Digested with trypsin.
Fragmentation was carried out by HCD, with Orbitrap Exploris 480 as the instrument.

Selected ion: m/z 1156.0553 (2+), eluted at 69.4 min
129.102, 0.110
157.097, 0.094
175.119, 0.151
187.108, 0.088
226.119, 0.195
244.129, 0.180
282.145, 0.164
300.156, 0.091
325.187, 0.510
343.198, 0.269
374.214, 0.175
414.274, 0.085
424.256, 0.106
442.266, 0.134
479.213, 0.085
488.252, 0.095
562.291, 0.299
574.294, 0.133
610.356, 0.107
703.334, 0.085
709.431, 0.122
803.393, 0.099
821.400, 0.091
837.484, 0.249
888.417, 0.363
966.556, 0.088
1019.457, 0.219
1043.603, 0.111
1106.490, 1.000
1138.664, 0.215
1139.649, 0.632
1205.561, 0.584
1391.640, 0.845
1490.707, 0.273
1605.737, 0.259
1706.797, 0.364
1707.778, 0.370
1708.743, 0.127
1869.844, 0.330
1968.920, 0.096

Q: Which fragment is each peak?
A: 175.119 (y1); 374.214 (y3); 574.294 (y5); 703.334 (y6); 888.417 (y8); 1019.457 (y9); 1106.490 (y10); 1205.561 (y11); 1391.640 (y12); 1490.707 (y13); 1605.737 (y14); 1706.797 (y15); 1869.844 (y16); 1968.920 (y17); 157.097 (b2); 244.129 (b3); 343.198 (b4); 442.266 (b5); 821.400 (b8); 226.119 (b3-H2O); 325.187 (b4-H2O); 424.256 (b5-H2O); 803.393 (b8-H2O); 129.102 (a2); 414.274 (a5); 187.108 (internal-VS); 479.213 (internal-VYTD)

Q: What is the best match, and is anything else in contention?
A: GVSVVYTDVWVSMGQEAEAQR
Match probability: 99%
Alternatives: none found